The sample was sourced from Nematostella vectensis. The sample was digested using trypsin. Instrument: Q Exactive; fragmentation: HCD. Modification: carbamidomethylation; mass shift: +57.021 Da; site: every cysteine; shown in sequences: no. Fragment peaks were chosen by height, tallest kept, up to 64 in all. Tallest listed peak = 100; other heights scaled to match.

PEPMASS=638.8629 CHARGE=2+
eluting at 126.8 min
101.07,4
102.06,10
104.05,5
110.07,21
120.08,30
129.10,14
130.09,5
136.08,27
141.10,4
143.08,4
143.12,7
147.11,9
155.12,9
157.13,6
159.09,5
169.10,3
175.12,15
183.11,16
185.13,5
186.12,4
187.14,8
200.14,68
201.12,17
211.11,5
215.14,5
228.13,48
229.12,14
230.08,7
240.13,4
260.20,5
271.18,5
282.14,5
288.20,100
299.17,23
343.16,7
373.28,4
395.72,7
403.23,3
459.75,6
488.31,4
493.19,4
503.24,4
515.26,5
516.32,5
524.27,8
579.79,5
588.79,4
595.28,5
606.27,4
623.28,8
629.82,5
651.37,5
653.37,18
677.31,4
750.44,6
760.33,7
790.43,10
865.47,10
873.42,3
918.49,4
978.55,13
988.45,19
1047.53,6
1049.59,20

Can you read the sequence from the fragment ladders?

Given a precursor m/z of 638.8629 and a charge of 2+, the neutral mass equals 1275.711 Da.

Starting from water plus a proton (19.018), the y series reads from the C-terminus:
y1 147.11: +128.09 = K
y2 260.20: +113.09 = L/I
y3 373.28: +113.08 = L/I
y4 488.31: +115.03 = D
y5 651.37: +163.06 = Y
y6 750.44: +99.07 = V
y7 865.47: +115.03 = D
y8 978.55: +113.08 = L/I
y9 1049.59: +71.04 = A
MH+ minus the last y ion: 227.13 = maybe A + R, or L/I + N, or Q + V; order not shown

b series read N-terminus first; origin at a proton (1.007):
b2 228.13: +227.12 = maybe A + R, or L/I + N, or Q + V; order not shown
b3 299.17: +71.04 = A

Together the steps give <227.12>ALDVYDLLK, with each open stretch written as its mass. Read L as L or I.

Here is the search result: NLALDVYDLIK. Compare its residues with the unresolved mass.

227.12 = NL (calculated 227.127)
Whole peptide: calculated 1275.707 Da, measured 1275.711.

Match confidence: firm
Fragment assignments: {"y1-H2O": 129.10, "y1-NH3": 130.09, "immonium Y": 136.08, "y1": 147.11, "a2": 200.14, "b2-NH3": 211.11, "b2": 228.13, "y2": 260.20, "a3": 271.18, "b3-NH3": 282.14, "b3": 299.17, "y3": 373.28, "y4": 488.31, "DVYD internal": 493.19, "y5": 651.37, "y6": 750.44, "y7": 865.47, "y8": 978.55, "y9": 1049.59}